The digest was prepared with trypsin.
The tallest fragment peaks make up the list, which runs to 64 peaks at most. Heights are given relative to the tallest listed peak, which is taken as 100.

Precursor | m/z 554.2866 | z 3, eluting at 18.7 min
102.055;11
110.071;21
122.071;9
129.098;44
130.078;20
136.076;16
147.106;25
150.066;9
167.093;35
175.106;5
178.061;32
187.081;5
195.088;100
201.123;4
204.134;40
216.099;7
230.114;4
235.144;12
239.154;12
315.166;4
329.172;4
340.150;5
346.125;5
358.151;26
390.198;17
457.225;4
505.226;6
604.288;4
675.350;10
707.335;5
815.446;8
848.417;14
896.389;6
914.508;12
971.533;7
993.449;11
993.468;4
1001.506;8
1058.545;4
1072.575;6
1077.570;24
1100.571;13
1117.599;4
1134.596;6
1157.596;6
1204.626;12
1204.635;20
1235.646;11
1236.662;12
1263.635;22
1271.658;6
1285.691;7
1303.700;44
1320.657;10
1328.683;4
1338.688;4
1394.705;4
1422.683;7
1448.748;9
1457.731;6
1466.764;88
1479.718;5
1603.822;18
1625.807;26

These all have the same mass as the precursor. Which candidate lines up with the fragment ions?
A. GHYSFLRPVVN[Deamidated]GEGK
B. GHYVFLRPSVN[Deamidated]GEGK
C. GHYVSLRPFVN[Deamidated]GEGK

(C)
Series b and y, matched ions: 13 for A, 15 for B and 17 for C.

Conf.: high
Peak identities: 102.055: E immonium, 110.071: H immonium, 136.076: Y immonium, 167.093: y3++, 195.088: b2, 201.123: int(SL), 204.134: y2, 315.166: y3-H2O, 329.172: b6++, 358.151: b3, 390.198: y4, 505.226: y5, 604.288: y6, 848.417: y8, 1100.571: y10-NH3, 1117.599: y10, 1204.635: y11, 1271.658: b11, 1285.691: y12-H2O, 1303.700: y12, 1328.683: b12, 1448.748: y13-H2O, 1457.731: b13, 1466.764: y13, 1603.822: y14